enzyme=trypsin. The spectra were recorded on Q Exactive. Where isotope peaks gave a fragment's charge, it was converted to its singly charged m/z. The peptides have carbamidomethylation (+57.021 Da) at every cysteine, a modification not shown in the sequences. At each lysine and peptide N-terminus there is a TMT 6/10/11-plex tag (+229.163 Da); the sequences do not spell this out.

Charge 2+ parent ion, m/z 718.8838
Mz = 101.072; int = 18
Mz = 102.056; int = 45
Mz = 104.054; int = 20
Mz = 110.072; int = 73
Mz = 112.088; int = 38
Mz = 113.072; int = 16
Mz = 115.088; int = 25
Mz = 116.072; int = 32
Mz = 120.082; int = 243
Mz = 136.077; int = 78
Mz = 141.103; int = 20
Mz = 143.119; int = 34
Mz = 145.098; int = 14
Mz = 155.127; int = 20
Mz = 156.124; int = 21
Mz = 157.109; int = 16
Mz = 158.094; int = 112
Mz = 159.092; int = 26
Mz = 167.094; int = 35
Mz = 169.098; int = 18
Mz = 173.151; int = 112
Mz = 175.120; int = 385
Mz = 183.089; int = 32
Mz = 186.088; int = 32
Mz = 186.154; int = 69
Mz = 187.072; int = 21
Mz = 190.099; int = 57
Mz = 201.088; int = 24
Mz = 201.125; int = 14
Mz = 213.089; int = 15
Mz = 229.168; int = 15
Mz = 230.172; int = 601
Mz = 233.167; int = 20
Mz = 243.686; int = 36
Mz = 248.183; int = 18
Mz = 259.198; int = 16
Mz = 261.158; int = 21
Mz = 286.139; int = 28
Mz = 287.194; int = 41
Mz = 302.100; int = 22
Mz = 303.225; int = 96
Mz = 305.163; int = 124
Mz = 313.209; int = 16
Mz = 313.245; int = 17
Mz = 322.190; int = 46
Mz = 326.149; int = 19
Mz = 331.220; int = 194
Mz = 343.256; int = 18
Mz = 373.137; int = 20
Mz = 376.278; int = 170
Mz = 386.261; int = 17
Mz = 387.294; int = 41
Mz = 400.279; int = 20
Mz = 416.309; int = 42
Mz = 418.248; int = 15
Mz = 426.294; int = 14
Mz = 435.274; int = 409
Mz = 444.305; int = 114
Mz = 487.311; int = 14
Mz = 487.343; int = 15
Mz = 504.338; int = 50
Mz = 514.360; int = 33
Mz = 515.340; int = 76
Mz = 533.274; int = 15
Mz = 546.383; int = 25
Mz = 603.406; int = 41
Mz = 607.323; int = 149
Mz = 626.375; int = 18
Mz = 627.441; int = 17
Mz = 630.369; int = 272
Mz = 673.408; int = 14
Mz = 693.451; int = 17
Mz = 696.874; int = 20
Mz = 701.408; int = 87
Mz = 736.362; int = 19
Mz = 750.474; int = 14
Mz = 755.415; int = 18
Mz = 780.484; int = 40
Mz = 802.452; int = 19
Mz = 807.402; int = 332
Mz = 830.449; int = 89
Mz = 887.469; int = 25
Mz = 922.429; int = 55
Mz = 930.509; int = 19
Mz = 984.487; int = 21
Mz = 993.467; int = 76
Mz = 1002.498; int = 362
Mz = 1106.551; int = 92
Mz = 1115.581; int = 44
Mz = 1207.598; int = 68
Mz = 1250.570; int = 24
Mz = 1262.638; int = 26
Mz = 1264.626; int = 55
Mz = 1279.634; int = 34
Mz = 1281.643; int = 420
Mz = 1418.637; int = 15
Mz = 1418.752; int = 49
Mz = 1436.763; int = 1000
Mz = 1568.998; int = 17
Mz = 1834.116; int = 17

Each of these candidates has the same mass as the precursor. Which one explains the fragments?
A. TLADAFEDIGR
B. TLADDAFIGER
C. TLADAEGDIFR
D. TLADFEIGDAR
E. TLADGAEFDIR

Chosen: C (TLADAEGDIFR).

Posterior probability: 99%
Fragment ions: [(175.12, "y(1)"), (322.19, "y(2)"), (435.27, "y(3)"), (607.32, "y(5)"), (736.36, "y(6)"), (807.40, "y(7)"), (922.43, "y(8)"), (993.47, "y(9)"), (1106.55, "y(10)"), (331.22, "b(1)"), (444.31, "b(2)"), (515.34, "b(3)"), (630.37, "b(4)"), (701.41, "b(5)"), (830.45, "b(6)"), (887.47, "b(7)"), (1002.50, "b(8)"), (1115.58, "b(9)"), (157.11, "y(1)-H2O"), (158.09, "y(1)-NH3"), (305.16, "y(2)-NH3"), (418.25, "y(3)-NH3"), (533.27, "y(4)-NH3"), (426.29, "b(2)-H2O"), (984.49, "b(8)-H2O"), (303.23, "a(1)"), (416.31, "a(2)"), (487.34, "a(3)"), (673.41, "a(5)"), (802.45, "a(6)"), (1436.76, "prec"), (187.07, "int(AD)"), (201.09, "int(AE)"), (286.14, "int(GDI)"), (302.10, "int(EGD)"), (373.14, "int(DAEG)"), (102.06, "E immonium"), (112.09, "R-NH3 immonium"), (120.08, "F immonium"), (230.17, "whole tag")]